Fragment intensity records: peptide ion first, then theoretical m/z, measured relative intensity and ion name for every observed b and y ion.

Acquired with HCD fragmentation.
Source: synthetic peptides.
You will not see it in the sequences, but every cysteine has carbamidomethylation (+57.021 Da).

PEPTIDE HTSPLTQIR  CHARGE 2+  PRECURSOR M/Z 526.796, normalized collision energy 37
175.119	37	y1+
239.114	52	b2+
288.203	5	y2+
326.146	2	b3+
364.227	6	y6++
416.262	4	y3+
517.309	7	y4+
536.283	1	b5+
630.393	6	y5+
727.446	65	y6+
814.478	100	y7+
915.526	87	y8+

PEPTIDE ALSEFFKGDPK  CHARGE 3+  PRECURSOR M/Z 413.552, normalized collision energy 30
147.113	16	y1+
185.128	11	b2+
244.166	100	y2+
272.160	1	b3+
359.193	1	y3+
416.214	2	y4+
419.727	1	y7++
527.764	1	y9++
544.309	2	y5+
691.377	3	y6+
838.446	3	y7+
967.488	1	y8+
1054.520	1	y9+

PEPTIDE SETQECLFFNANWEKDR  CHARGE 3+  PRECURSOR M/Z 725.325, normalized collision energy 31
175.119	59	y1+
217.082	100	b2+
290.146	9	y2+
318.130	10	b3+
418.241	12	y3+
516.747	13	y8++
547.283	19	y4+
590.281	38	y9++
663.815	93	y10++
720.357	47	y11++
733.363	32	y5+
800.372	74	y12++
847.406	47	y6+
864.894	83	y13++
918.443	44	y7+
928.923	12	y14++
979.447	55	y15++
1032.486	77	y8+
1179.554	44	y9+
1326.623	20	y10+

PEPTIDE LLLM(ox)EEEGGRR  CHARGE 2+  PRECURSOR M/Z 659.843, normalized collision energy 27
175.119	100	y1+
227.175	58	b2+
340.259	18	b3+
445.263	49	y4+
546.759	79	y9++
574.306	64	y5+
603.301	23	y10++
616.337	17	b5+
703.348	29	y6+
745.380	17	b6+
832.391	23	y7+
874.423	22	b7+
1144.567	48	b10+

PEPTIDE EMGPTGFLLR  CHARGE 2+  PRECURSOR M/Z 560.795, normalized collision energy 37
175.119	36	y1+
261.090	4	b2+
288.203	19	y2+
401.287	26	y3+
402.242	18	y7++
548.355	28	y4+
605.377	96	y5+
706.425	68	y6+
803.477	33	y7+
860.499	100	y8+
991.539	3	y9+

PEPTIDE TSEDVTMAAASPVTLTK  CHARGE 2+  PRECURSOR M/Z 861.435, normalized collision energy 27
147.113	15	y1+
189.087	5	b2+
248.160	12	y2+
361.245	5	y3+
433.157	33	b4+
462.292	16	y4+
532.225	23	b5+
633.273	13	b6+
658.413	35	y6+
745.445	49	y7+
764.313	6	b7+
816.483	59	y8+
835.350	5	b8+
887.520	80	y9+
958.557	95	y10+
977.424	4	b10+
1089.597	63	y11+
1190.645	100	y12+
1404.740	7	y14+

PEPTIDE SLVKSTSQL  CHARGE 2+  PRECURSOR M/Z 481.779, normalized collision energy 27
132.102	49	y1+
201.123	100	b2+
260.160	9	y2+
300.192	13	b3+
308.687	1	b6++
347.193	4	y3+
381.721	2	y7++
428.287	3	b4+
438.263	1	y8++
448.240	1	y4+
515.319	4	b5+
535.272	4	y5+
616.366	12	b6+
663.367	32	y6+
703.398	29	b7+
762.436	81	y7+
831.457	27	b8+
875.520	1	y8+

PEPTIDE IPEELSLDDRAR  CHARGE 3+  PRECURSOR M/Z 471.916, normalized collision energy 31
175.119	7	y1+
201.632	6	y3++
211.144	4	b2+
246.156	2	y2+
259.146	45	y4++
373.201	2	y6++
402.257	9	y3+
416.717	9	y7++
469.229	5	b4+
473.259	21	y8++
517.284	5	y4+
537.781	56	y9++
602.302	84	y10++
632.311	1	y5+
650.828	100	y11++
669.345	1	b6+
832.427	2	y7+

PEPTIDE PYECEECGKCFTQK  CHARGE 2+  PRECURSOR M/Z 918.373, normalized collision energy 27
261.123	46	b2+
275.171	29	y2+
390.166	36	b3+
683.318	57	y5+
723.794	53	y11++
788.315	100	y12++
808.282	54	b6+
845.321	33	b13++
868.435	43	y7+
869.847	89	y13++
1028.465	54	y8+
1446.581	44	y11+